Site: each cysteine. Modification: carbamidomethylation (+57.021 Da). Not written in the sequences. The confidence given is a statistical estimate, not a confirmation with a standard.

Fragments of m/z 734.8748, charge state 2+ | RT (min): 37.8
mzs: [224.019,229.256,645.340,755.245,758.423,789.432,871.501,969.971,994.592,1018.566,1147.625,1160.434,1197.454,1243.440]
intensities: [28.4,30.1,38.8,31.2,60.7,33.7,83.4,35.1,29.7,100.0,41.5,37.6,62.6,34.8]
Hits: {"SAYEFLLNENLR": "90%"}
Chemical formula: C66H101N17O21
Calculated monoisotopic mass: 1467.7358 Da
Error: -0.5 ppm
Cleavages seen: 5 of 11
Measured neutral mass: 1467.735 Da
Residues whose order the peaks leave open: S1-Y3, N8-R12
Interpreted peaks:
* 645.340 = y5
* 758.423 = y6
* 871.501 = y7
* 1018.566 = y8
* 1147.625 = y9

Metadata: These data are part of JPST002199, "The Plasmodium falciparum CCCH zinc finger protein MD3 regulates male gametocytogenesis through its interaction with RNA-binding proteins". Conditions of this sample: organism: Plasmodium falciparum. The proteins were cleaved with trypsin. Fragmentation was carried out by HCD.